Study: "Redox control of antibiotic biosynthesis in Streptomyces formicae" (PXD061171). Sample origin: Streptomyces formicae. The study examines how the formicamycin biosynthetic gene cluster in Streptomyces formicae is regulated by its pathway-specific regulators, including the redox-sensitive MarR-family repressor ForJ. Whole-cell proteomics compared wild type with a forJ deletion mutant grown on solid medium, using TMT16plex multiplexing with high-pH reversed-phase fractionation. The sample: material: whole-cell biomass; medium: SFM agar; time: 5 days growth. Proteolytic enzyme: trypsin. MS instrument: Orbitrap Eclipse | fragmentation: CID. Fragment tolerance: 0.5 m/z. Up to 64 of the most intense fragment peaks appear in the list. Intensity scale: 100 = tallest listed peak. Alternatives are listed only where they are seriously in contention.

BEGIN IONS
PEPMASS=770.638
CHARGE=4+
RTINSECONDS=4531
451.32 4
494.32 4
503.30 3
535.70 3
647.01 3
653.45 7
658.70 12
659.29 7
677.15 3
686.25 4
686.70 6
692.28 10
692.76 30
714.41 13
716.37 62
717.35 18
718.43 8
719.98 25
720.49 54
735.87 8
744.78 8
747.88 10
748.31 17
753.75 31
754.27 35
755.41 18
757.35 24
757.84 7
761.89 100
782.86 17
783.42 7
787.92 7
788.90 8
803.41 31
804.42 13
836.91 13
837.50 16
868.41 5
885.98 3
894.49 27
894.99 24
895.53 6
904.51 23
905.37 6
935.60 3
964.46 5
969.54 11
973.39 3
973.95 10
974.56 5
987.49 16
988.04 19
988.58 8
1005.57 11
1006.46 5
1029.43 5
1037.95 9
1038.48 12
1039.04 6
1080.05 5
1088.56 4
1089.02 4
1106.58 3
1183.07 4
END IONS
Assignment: [+304.2071]-IAEQVAAYHGTQVDWTTTSPDDLTR
Conf.: 0.90
Runners-up: none in contention
Theoretical neutral mass: 3078.5219 Da; Intensity explained: 31%; Bonds covered: 9 of 24; Measured neutral mass: 3078.523 Da; Order taken from the database: I1-G10, T11-Q12, P20-R25
Peak identities:
ion	m/z
y9^2	503.30
y6	716.37
y6+i	717.35
y13^2	754.27
y7	803.41
y7+i	804.42
b13^2	836.91
y15^2	868.41
b14^2	894.49
y8	904.51
y8+i	905.37
b7-H2O	969.54
y9	1005.57
y9+i	1006.46
b16^2 or y18-H2O^2	1037.95
y10	1106.58